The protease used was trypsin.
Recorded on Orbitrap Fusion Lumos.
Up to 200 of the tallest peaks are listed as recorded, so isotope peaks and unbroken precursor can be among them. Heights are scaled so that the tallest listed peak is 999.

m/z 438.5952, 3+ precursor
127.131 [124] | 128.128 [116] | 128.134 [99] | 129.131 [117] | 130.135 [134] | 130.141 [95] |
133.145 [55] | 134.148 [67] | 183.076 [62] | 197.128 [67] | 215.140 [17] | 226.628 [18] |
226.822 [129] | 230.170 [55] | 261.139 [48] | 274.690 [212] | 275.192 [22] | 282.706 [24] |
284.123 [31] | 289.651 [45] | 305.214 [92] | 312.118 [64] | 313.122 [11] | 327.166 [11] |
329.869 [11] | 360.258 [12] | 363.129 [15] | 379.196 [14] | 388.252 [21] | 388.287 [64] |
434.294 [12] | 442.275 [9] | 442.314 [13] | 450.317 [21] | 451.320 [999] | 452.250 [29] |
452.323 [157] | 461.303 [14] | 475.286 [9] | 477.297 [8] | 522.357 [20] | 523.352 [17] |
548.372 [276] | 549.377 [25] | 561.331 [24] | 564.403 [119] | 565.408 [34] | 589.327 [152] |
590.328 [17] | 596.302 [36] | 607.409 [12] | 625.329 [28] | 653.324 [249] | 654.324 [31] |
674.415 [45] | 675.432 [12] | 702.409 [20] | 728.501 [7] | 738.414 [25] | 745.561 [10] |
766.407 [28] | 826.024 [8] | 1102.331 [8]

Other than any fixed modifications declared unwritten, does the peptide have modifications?
Yes - a TMTpro tag on the N-terminus, oxidation on M1 and a TMTpro tag on K7.

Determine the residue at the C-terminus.
Lysine, K.

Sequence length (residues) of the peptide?
Its length is 7 residues.

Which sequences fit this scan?
- (tmtpro)-M(ox)SGGLPK(tmtpro) 0.99

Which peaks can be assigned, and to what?
451.320 [y1] | 548.372 [y2] | 653.324 [b4] | 274.690 [y2++] | 452.323 [y1 M+1] | 589.327 [b4-CH4SO] | 130.135 [reporter] | 127.131 [reporter] | 129.131 [reporter] | 128.128 [reporter] | 128.134 [reporter] | 130.141 [reporter] | 305.214 [intact tag] | 134.148 [reporter] | 133.145 [reporter] | 596.302 [b3] | 654.324 [b4 M+1] | 452.250 [b1] | 766.407 [b5] | 625.329 [a4] | 738.414 [a5] | 549.377 [y2 M+1] | 275.192 [y2++ M+1] | 388.252 [y5++] | 702.409 [b5-CH4SO] | 590.328 [b4-CH4SO M+1] | 434.294 [y1-NH3] | 475.286 [b2-CH4SO]